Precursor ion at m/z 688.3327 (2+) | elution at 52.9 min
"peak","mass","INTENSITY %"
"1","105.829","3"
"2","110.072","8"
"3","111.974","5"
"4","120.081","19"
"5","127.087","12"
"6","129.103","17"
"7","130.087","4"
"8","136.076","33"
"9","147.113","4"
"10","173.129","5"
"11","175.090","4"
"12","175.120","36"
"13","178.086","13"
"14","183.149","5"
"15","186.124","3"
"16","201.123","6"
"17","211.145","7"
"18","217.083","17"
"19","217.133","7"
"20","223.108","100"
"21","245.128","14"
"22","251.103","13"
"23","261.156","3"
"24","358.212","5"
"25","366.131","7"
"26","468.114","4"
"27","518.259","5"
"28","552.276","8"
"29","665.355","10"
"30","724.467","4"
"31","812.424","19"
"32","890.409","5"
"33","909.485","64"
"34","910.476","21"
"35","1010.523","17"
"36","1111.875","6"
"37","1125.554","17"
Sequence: SYDTPFLYVDR
ID confidence: 0.99
Modifications: none; Precursor mass error: +3.8 ppm; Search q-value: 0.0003
Interpreted peaks:
* 175.120 = y_1
* 552.276 = y_4
* 665.355 = y_5
* 812.424 = y_6
* 909.485 = y_7
* 1010.523 = y_8
* 1125.554 = y_9
* 251.103 = b_2
* 366.131 = b_3
* 223.108 = a_2
* 217.083 = DT internal
* 217.133 = PF-CO internal
* 245.128 = PF internal
* 261.156 = FL internal
* 358.212 = PFL internal
* 120.081 = immonium F
* 136.076 = immonium Y

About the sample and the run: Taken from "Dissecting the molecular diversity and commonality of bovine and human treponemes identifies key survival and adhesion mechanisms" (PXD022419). The sample: organism: Treponema pedis; material: cell pellet. Digest: trypsin. Acquisition was done on Q Exactive.